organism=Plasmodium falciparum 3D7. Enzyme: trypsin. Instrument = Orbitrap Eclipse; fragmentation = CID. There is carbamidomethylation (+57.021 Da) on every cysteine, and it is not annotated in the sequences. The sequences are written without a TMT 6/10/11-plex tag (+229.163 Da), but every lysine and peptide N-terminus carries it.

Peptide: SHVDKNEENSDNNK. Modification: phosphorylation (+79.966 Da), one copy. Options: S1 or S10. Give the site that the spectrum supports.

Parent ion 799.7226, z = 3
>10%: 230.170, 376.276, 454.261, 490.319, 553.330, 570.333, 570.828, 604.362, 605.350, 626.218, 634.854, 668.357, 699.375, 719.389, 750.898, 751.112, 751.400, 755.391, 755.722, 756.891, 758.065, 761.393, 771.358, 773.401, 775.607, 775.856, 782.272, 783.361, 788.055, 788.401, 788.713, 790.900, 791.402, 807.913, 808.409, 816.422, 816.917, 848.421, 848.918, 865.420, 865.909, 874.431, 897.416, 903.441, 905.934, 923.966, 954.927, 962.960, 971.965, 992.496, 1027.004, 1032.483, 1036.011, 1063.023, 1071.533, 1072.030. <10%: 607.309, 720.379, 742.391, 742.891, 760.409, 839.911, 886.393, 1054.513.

The modification sits at S10, so the peptide is SHVDKNEENS[Phospho]DNNK. The observation of b7^2+ at 634.854, b4 at 668.357 and b8^2+ at 699.375 is consistent with S10 and inconsistent with S1.

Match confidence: high
Annotation: 376.276 -> y1; 490.319 -> y2; 604.362 -> y3; 719.389 -> y4; 886.393 -> y5; 865.420 -> y10^2+; 454.261 -> b2; 553.330 -> b3; 668.357 -> b4; 570.333 -> b6^2+; 634.854 -> b7^2+; 699.375 -> b8^2+; 897.416 -> b11^2+; 816.422 -> y10-H3PO4^2+; 1032.483 -> y13-NH3^2+; 790.900 -> b10-H3PO4^2+; 848.421 -> b11-H3PO4^2+; 230.170 -> cleaved tag; 791.402 -> b10-H3PO4^2+ isotope; 848.918 -> b11-H3PO4^2+ isotope